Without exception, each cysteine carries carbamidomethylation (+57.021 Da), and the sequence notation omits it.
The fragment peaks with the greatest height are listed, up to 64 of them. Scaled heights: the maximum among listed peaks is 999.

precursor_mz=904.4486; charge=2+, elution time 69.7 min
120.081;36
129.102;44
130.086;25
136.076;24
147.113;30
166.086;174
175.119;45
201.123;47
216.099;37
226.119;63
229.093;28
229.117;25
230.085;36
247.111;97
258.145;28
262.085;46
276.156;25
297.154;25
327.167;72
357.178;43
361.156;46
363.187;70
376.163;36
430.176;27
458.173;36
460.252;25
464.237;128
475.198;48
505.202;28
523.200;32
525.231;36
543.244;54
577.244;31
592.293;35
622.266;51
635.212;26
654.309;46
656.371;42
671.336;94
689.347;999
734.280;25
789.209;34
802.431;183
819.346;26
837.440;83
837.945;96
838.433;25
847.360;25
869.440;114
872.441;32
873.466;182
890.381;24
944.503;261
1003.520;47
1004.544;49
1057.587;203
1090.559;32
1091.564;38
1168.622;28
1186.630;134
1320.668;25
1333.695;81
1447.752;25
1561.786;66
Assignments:
ion	m/z
imm. F	120.081
y1-H2O+	129.102
y1-NH3+	130.086
y1+	147.113
int PQ	226.119
int NN	229.093
b2+	247.111
y2-H2O+	258.145
int M[Oxidation]N	262.085
y2+	276.156
b3-CH4SO+	297.154
int PQT	327.167
b3+	361.156
y3+	363.187
int NNF	376.163
b4-NH3+	458.173
y4+	464.237
b4+	475.198
int NNFE	505.202
int M[Oxidation]NNF	523.200
int PQTSE	543.244
y5+	592.293
b5+	622.266
y6-H2O+	671.336
y6+	689.347
b6-NH3+	734.280
y7+	802.431
b7-NH3+	847.360
y8+	873.466
y9+	944.503
y10+	1057.587
y11-H2O+	1168.622
y11+	1186.630
y12+	1333.695
y13+	1447.752
y14+	1561.786
Candidate peptides:
- VM[Oxidation]NNFELAALPQTSEK - 99%
Calculated mass: 1806.8822 Da
Bond coverage: 14 of 15
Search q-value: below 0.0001
Order not fixed by the main ion series: V1-M2

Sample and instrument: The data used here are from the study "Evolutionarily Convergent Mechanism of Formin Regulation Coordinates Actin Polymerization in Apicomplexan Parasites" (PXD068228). Origin (species): Toxoplasma gondii ME49. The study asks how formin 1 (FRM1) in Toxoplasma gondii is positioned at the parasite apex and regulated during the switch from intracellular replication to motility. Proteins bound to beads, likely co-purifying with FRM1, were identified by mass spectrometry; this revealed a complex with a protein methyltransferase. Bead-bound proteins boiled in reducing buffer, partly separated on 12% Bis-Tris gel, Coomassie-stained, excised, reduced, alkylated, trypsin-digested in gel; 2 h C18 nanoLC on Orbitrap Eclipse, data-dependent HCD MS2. Conditions of this sample: strain: ME49; extract: in-gel tryptic digest. Proteins were proteolysed with trypsin. For these measurements the instrument was Orbitrap Eclipse.